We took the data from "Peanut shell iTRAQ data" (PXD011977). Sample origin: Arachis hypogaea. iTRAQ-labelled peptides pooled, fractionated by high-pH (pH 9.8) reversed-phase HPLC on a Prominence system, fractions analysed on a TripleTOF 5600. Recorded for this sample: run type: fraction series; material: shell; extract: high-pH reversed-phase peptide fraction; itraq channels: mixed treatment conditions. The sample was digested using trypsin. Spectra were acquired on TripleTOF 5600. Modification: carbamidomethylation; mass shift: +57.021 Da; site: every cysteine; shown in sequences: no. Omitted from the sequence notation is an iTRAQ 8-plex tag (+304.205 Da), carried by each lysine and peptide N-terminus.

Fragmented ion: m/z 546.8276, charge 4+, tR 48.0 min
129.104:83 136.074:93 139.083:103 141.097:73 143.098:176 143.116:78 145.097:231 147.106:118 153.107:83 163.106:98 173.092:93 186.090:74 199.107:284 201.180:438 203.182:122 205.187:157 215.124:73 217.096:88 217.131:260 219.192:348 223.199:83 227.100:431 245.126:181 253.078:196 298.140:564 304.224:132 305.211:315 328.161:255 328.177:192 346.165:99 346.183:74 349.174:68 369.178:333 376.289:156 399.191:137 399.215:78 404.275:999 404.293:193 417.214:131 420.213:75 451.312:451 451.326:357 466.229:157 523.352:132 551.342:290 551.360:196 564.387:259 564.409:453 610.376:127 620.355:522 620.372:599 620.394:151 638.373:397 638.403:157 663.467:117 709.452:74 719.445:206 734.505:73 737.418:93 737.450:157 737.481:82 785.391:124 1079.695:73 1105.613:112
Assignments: y1 at 451.312, y2 at 564.409, y3 at 663.467, y4 at 734.505, y7 at 1079.695, b1 at 404.275, b2 at 551.342, b3 at 638.373, b4 at 737.450, b8 at 1105.613, b3-H2O at 620.372, b4-H2O at 719.445, a1 at 376.289, a2 at 523.352, a3 at 610.376, a4 at 709.452, int. PEA at 298.140, int. APFT at 417.214, int. PEAAP at 466.229, cleaved tag at 305.211
Ranked matches:
1. VFSVPEAAPFTAVLK, 99%
Modifications: only the fixed ones; Formula: C90[13C]14H166N22[15N]2O26; Theoretical neutral mass: 2183.2816 Da; Error: -0.1 ppm; Intensity explained: 43%; Residues the ladder does not order: P5-A8, P9-T11